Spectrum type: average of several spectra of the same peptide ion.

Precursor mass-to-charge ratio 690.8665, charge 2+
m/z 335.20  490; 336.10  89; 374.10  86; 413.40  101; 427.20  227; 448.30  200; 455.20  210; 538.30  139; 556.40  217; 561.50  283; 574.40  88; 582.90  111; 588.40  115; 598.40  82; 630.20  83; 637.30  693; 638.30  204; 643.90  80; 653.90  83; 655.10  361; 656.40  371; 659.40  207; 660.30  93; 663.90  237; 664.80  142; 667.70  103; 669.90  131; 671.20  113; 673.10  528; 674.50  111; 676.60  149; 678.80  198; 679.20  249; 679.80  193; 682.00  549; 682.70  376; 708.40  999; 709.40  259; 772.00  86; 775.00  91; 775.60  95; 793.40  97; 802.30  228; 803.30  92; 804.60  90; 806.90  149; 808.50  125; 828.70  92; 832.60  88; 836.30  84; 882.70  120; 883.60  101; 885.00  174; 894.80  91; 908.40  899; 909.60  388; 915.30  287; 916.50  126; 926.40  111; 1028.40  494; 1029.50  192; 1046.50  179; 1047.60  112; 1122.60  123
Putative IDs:
* EEDVTVFLLSTK - 99%
Molecular formula: C62H101N13O22
Matched intensity: 45%
Annotated peaks:
ion	m/z
y3	335.20
b3	374.10
y4	448.30
b4-H2O	455.20
y5	561.50
b5	574.40
b6	673.10
prec-H2O++	682.00
prec-NH3++	682.70
y6	708.40
y6 M+1	709.40
b7-H2O	802.30
b7-H2O M+1	803.30
y8	908.40
y8 M+1	909.60
b9	1046.50
b9 M+1	1047.60
y10	1122.60

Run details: Species of origin: Schizosaccharomyces pombe. Which fragmentation method? CID. Fragment masses are of low resolution, good to about 0.5 m/z.